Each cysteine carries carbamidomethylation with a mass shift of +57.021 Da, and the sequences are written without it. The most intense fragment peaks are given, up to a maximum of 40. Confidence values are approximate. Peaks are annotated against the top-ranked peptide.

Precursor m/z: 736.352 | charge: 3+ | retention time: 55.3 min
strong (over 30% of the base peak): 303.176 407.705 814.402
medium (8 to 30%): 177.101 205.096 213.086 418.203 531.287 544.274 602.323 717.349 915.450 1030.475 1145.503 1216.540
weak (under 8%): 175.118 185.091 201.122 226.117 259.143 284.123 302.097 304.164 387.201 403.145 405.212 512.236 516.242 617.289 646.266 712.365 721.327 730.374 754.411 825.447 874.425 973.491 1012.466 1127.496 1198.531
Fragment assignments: y7 (814.402); y2 (303.176); y7^2 (407.705); y5 (602.323); y6 (717.349); a2 (177.101); y10 (1145.503); y11 (1216.540); y3 (418.203); b2 (205.096); y8 (915.450); y9 (1030.475); y4 (531.287); internal-PD (213.086); b7-H2O (730.374); y11-H2O (1198.531); b3 (304.164); b9-H2O (874.425); b6-H2O (617.289); b4 (405.212); b4-H2O (387.201); b5-H2O (516.242); internal-ADDT (403.145); internal-PDA (284.123); internal-PDALD (512.236); internal-VT (201.122); y10-H2O (1127.496); y14-H2O^2 (721.327); y1 (175.118); b10-H2O (973.491); y9-H2O (1012.466); internal-ADD (302.097); internal-PD-CO (185.091)
Peptide: GFVTETLGSVADDTPDALDQR 0.99
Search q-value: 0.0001
Precursor neutral mass: 2206.034 Da
Residues whose order the peaks leave open: G1-F2, E5-V10

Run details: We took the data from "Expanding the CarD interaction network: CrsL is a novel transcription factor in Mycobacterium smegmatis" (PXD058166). The sample comes from Mycolicibacterium smegmatis. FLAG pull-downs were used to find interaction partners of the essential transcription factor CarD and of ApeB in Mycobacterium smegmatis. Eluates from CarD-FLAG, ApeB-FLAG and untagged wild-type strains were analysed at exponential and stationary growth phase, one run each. Sample conditions: material: cells; genotype: ApeB-FLAG; treatment: anhydrotetracycline induction; dose: 10 ng/mL anhydrotetracycline; time: stationary phase (24 h); medium: Middlebrook 7H9 with 0.2% glycerol and 0.05% Tween 80; extract: anti-FLAG immunoprecipitation eluate. Proteins were digested with trypsin. Fragment spectra were generated by HCD and measured on Orbitrap Fusion Lumos.